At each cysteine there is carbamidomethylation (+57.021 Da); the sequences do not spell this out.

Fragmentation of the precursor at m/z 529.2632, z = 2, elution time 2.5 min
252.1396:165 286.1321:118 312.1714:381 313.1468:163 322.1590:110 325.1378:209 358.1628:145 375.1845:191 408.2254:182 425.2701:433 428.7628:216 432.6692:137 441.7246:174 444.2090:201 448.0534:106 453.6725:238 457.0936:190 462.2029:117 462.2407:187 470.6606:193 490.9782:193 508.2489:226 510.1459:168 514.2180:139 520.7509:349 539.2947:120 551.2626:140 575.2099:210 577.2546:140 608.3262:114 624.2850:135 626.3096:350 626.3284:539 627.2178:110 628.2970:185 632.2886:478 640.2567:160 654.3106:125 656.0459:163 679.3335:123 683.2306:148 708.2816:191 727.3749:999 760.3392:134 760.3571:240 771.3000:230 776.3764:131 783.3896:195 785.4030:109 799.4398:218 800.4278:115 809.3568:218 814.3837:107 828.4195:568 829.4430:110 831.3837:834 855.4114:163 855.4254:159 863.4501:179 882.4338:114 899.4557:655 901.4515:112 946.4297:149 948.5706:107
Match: SAATTSNLHR (strong, 90%)
Modified residues: none
Mass error: -18.3 ppm
Matched intensity: 29%
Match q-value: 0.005
Measured neutral mass: 1056.512 Da
Assignments: 312.1714 is y2+, 313.1468 is b4-H2O+, 408.2254 is y3-NH3+, 520.7509 is precursor-NH3++, 539.2947 is y4+, 626.3284 is y5+, 727.3749 is y6+, 828.4195 is y7+, 882.4338 is y8-NH3+, 899.4557 is y8+

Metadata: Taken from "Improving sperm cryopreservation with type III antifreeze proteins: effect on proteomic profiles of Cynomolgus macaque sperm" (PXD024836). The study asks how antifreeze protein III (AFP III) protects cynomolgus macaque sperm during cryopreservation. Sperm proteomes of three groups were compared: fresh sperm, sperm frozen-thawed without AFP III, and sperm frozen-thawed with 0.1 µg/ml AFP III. Conditions of this sample: organism: Macaca fascicularis; material: sperm. Enzymatic digestion was performed using trypsin. MS/MS acquired on timsTOF Pro.